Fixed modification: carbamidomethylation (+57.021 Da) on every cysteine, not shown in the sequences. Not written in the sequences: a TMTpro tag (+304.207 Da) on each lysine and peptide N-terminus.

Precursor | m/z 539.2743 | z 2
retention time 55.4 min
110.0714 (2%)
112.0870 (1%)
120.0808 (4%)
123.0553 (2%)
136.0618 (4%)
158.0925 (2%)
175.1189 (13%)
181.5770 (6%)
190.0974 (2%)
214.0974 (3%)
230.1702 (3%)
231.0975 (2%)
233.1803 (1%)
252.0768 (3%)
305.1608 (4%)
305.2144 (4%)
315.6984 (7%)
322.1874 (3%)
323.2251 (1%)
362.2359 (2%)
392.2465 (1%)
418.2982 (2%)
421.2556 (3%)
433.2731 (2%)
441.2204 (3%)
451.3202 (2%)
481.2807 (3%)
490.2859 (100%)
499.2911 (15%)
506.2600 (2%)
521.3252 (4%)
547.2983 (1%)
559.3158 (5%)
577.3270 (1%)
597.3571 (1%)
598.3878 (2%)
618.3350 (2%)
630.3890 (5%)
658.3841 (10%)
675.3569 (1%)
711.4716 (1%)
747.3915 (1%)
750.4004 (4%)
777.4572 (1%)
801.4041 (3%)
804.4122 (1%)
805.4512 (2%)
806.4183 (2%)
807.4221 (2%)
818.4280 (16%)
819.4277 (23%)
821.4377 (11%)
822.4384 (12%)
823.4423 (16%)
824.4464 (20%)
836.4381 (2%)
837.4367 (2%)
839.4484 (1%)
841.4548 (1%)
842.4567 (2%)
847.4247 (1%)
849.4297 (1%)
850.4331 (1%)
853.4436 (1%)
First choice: GAGS(+79.97)VFR
Reliability: 99%
Mass error: -0.0 ppm
Explained intensity: 16%
Bond coverage: 5 of 6
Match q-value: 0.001
Protein match: Large ribosomal subunit protein uL2 (Rpl8, P62918)
Residues: 11-17
Residues the ladder does not order: G3-S4
Peak assignments:
  175.1189 y1
  322.1874 y2
  421.2556 y3
  362.2359 b1
  433.2731 b2
  158.0925 y1-NH3
  305.1608 y2-NH3
  547.2983 y5-H3PO4
  618.3350 y6-H3PO4
  559.3158 b4-H3PO4
  658.3841 b5-H3PO4
  805.4512 b6-H3PO4
  112.0870 Imm-R-NH3
  120.0808 Imm-F
  305.2144 tag ion

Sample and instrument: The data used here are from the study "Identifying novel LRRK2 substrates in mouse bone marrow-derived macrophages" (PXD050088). The biological source of the sample is Mus musculus. Digestion: trypsin. The peptide ions were fragmented by HCD; the mass spectrometer was Orbitrap Eclipse.